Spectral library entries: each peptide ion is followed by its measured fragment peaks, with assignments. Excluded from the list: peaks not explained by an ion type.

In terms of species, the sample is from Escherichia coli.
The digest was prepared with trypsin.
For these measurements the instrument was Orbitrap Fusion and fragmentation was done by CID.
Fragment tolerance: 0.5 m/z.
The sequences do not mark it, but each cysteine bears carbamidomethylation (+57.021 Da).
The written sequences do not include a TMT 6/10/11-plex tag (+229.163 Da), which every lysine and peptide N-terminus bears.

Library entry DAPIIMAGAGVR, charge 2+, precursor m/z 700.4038
984.61 : 100 (y(10))
1055.61 : 83 (y(11))
345.14 : 64 (b(1))
691.40 : 37 (parent-18^2)
626.48 : 25 (b(4))
774.44 : 23 (y(8))
941.46 : 20 (b(7))
1126.61 : 18 (b(10))
1225.68 : 17 (b(11))
739.33 : 17 (b(5))
416.03 : 16 (b(2))
985.56 : 14 (y(10) M+1)
598.35 : 12 (a(4))
998.70 : 11 (b(8))
Confidence: 0.99

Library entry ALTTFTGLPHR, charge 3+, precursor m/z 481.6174
409.26 : 100 (y(3))
452.39 : 57 (b(7)-18^2)
424.05 : 49 (b(6)-18^2)
475.66 : 46 (parent-18^3)
579.36 : 43 (y(5))
921.47 : 27 (b(7))
680.32 : 26 (y(6))
763.44 : 23 (b(5))
616.33 : 22 (b(4))
432.82 : 20 (b(6)^2)
598.46 : 17 (b(4)-18)
414.40 : 17 (y(7)^2 or b(2))
410.46 : 15 (y(3) M+1)
340.68 : 14 (y(6)^2)
508.86 : 13 (b(8)-18^2)
922.57 : 12 (b(7) M+1)
522.45 : 12 (y(4))
635.01 : 9 (b(10)^2)
517.76 : 9 (b(8)^2)
617.28 : 8 (b(4) M+1)
205.12 : 8 (y(3)^2)
764.48 : 6 (b(5) M+1)
290.42 : 5 (y(5)^2)
175.10 : 4 (y(1))
681.31 : 4 (y(6) M+1)
Confidence: 0.99

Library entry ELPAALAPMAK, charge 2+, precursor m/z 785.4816
1098.64 : 100 (y(9))
675.34 : 61 (y(4))
776.50 : 60 (parent-18^2)
895.51 : 43 (b(7))
472.29 : 42 (b(2))
746.42 : 41 (y(5))
824.46 : 35 (b(6))
359.27 : 28 (b(1) or y(1)-17)
711.37 : 24 (b(5))
859.65 : 23 (y(6))
747.57 : 17 (y(5) M+1)
930.60 : 15 (y(7))
640.29 : 14 (b(4))
1211.69 : 13 (y(10))
Confidence: 0.99

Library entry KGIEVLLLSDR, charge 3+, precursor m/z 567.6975
764.10 : 100 (b(10)^2)
606.42 : 56 (b(7)^2)
549.94 : 56 (b(6)^2)
443.61 : 44 (b(4)^2)
663.22 : 43 (b(8)^2)
493.24 : 36 (b(5)^2)
561.77 : 34 (parent-18^3)
815.45 : 15 (y(7))
603.26 : 13 (y(5))
174.97 : 11 (y(1))
944.53 : 11 (y(8))
716.33 : 10 (y(6))
706.51 : 10 (b(9)^2)
490.09 : 8 (y(4))
322.72 : 6 (b(2)^2)
604.18 : 5 (y(5) M+1)
Confidence: 0.99